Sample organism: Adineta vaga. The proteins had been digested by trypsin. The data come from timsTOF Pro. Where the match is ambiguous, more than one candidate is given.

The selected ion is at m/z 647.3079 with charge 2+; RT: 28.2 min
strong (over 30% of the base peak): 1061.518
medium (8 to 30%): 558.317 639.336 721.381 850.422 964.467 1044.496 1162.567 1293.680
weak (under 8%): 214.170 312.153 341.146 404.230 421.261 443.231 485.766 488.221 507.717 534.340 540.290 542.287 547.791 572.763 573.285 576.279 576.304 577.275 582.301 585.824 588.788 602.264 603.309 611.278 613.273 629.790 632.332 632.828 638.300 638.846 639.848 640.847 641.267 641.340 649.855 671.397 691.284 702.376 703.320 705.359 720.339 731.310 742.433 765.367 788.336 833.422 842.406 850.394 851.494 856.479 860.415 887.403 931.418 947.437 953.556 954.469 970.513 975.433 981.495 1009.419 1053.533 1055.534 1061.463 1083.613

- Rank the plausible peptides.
  MTPNEYHFVR (confidence 0.99)

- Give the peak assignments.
  341.146 -> internal PNE | 404.230 -> y3-NH3 | 421.261 -> y3 | 558.317 -> y4 | 638.300 -> precursor-H2O²⁺ | 641.267 -> internal PNEYH | 721.381 -> y5 | 788.336 -> internal PNEYHF | 850.422 -> y6 | 947.437 -> y7-NH3 | 964.467 -> y7 | 1044.496 -> y8-NH3 | 1061.518 -> y8 | 1162.567 -> y9
Looks chimeric with: QIVDHVVEEAR, charge 2, m/z 647.84; its peaks: 603.309 -> y5 | 702.376 -> y6 | 954.469 -> y8 | 1053.533 -> y9